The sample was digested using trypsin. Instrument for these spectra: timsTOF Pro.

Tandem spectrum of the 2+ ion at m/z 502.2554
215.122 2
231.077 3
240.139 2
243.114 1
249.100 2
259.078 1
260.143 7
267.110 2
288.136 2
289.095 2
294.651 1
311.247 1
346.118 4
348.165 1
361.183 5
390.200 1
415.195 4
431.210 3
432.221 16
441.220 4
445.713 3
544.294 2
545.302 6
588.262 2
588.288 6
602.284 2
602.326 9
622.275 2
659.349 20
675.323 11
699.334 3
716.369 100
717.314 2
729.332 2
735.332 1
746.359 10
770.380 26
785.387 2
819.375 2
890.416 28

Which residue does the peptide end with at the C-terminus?
Arginine (R).

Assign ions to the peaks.
| m/z | ion |
|---|---|
| 432.221 | y3 +QER |
| 545.302 | y4 +I |
| 602.326 | y5 +G |
| 659.349 | y6 +G |
| 716.369 | y7 +G |
| 890.416 | y8 +C(pam) |
| 445.713 | y8++ |
| 288.136 | b2 +LC(pam) |
| 415.195 | y3-NH3 |
| 699.334 | y7-NH3 |
| 260.143 | a2 |
| 289.095 | int(C(pam)GG) |
| 346.118 | int(C(pam)GGG) |

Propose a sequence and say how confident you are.
  LC(pam)GGGIQER | 99%

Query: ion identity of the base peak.
The peak at m/z 716.369 comes from y7, that is, the last 7 residues (GGGIQER), charge 1+.

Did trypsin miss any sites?
Count: 0.

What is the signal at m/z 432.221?
m/z 432.221 is identified as y3, representing the last 3 residues (QER), charge 1+.